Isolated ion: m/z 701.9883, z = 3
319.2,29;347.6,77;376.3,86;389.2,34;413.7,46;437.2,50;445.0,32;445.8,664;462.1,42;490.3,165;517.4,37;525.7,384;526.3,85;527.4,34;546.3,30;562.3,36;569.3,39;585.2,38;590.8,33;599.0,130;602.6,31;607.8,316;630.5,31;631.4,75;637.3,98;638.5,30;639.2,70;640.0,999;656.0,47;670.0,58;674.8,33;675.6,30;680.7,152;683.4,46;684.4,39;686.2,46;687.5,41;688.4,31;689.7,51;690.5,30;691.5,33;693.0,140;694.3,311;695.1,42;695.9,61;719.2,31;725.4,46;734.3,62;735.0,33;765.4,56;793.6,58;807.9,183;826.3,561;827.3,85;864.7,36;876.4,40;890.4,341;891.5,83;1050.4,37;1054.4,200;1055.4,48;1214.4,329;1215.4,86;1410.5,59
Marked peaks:
376.3,y1 +K[+229.1629]
490.3,y2 +N
637.3,y3 +M[+15.9949]
319.2,y3++
694.3,y4 +G
890.4,y6 +PV
445.8,y6++
525.7,y7++ +C[+57.0215]
640.0,y9++ +PM
876.4,y13++
569.3,b5
826.3,b7 +QE
413.7,b7++
462.1,b8++ +P
1054.4,b9 +M
1214.4,b10 +C[+57.0215]
607.8,b10++
1410.5,b12 +PV
734.3,b13++ +G
807.9,b14++ +M[+15.9949]
864.7,b15++ +N
599.0,b10-H2O++
638.5,y3 iso1
695.1,y4 iso1
827.3,b7 iso1
891.5,y6 iso1
1055.4,b9 iso1
1215.4,b10 iso1
Rank 1: HSQTDQEPMC[+57.0215]PVGM[+15.9949]NK[+229.1629], 99%
Chemical formula: C82[13C]4H139N24[15N]O30S3 | Cleavages seen: 10 of 15 | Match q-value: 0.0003 | Measured neutral mass: 2102.943 Da | Residues the ladder does not order: H1-Q3, T4-D5, Q6-E7, P11-V12

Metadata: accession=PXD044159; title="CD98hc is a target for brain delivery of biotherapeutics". The material is from Homo sapiens. Digestion protease: trypsin. Data were collected with CID fragmentation on Orbitrap Fusion. Fragment m/z values are accurate only to about 0.5.